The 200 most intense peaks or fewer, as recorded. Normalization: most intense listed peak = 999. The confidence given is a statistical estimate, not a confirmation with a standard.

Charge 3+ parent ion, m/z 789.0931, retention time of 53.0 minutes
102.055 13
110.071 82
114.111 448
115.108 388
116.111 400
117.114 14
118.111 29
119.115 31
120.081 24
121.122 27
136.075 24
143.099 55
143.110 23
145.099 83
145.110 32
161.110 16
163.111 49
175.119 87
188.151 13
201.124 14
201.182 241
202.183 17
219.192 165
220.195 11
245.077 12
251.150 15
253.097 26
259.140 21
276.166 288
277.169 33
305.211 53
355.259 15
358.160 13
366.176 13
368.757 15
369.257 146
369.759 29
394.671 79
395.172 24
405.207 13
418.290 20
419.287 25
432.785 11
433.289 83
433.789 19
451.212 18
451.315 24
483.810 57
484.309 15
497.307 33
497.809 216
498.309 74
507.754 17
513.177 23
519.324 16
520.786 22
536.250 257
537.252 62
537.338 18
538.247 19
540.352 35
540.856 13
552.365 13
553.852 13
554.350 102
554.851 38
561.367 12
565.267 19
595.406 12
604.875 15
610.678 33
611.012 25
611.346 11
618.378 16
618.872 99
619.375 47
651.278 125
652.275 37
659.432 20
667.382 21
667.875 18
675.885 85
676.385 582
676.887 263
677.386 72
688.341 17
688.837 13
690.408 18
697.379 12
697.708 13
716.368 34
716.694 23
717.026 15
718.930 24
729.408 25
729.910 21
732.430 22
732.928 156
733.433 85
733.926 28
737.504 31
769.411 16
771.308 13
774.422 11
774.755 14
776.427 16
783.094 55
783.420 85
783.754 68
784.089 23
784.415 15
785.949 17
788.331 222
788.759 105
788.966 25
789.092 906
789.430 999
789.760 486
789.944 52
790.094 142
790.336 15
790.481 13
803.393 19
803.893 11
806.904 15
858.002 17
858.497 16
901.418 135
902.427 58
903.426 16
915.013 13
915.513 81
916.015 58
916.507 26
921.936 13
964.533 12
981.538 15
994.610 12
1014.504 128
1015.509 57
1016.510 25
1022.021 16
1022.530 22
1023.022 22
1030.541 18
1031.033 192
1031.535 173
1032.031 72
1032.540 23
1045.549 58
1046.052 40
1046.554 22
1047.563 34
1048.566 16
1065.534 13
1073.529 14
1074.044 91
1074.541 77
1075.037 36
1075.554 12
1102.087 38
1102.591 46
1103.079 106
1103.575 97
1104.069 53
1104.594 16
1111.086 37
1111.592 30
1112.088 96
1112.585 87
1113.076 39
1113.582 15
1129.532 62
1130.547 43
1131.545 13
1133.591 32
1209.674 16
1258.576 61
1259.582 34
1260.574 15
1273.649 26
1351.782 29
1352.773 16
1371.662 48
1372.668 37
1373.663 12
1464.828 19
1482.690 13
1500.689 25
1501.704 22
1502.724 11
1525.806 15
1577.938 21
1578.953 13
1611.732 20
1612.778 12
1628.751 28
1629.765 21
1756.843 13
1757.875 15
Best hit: [iTRAQ8plex]-K[iTRAQ8plex]QELEDILHDMETR (very high)
Monoisotopic mass: 2364.2569 Da | Mass error: +0.3 ppm | Matched intensity: 67% | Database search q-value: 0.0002 | From protein: Putative myosin heavy chain, non-muscle-like (C7M84_023302, A0A3R7MQU7) | Measured neutral mass: 2364.257 Da | Residues whose order the peaks leave open: none
Assignments:
102.055	Imm-E
110.071	Imm-H
114.111	tag reporter
115.108	tag reporter
116.111	tag reporter
117.114	tag reporter
118.111	tag reporter
119.115	tag reporter
121.122	tag reporter
175.119	y1
245.077	internal ED
251.150	internal LH
259.140	y2-NH3
276.166	y2
277.169	y2 13C
305.211	cleaved tag
358.160	internal LED
366.176	internal LHD
369.257	b1++
369.759	b1++ 13C
394.671	y6++
395.172	y6++ 13C
405.207	y3
433.289	b2++
433.789	b2++ 13C
451.212	y7++
497.809	b3++
498.309	b3++ 13C
507.754	y8++
513.177	internal HDME
536.250	y4
537.252	y4 13C
554.350	b4++
554.851	b4++ 13C
565.267	y9++
618.872	b5++
619.375	b5++ 13C
651.278	y5
667.382	b6-H2O++
667.875	b6-NH3++
676.385	b6++
676.887	b6++ 13C
677.386	b6++ 13C2
732.928	b7++
733.433	b7++ 13C
737.504	b1
771.308	y6-NH3
783.094	prec-H2O+++
789.092	prec+++
789.430	prec+++ 13C
789.760	prec+++ 13C2
790.094	prec+++ 13C3
858.002	b9++
858.497	b9++ 13C
901.418	y7
902.427	y7 13C
903.426	y7 13C2
915.513	b10++
916.015	b10++ 13C
994.610	b3
1014.504	y8
1015.509	y8 13C
1016.510	y8 13C2
1045.549	b12++
1046.052	b12++ 13C
1046.554	b12++ 13C2
1129.532	y9
1258.576	y10
1259.582	y10 13C
1260.574	y10 13C2
1351.782	b6
1371.662	y11
1372.668	y11 13C
1373.663	y11 13C2
1464.828	b7
1482.690	y12-H2O
1500.689	y12
1501.704	y12 13C
1577.938	b8
1578.953	b8 13C
1611.732	y13-NH3
1628.751	y13
1629.765	y13 13C

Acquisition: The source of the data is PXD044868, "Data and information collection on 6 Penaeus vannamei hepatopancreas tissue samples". The sample was prepared from Penaeus vannamei. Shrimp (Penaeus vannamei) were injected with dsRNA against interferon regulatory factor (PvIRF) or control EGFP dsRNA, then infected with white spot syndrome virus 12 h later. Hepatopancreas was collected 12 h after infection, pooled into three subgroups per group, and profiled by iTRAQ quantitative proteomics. Experimental condition: material: hepatopancreas; treatment: white spot syndrome virus infection; time: 12 h post infection. Digestion enzyme: trypsin. The mass spectrometer used for acquisition was Q Exactive HF.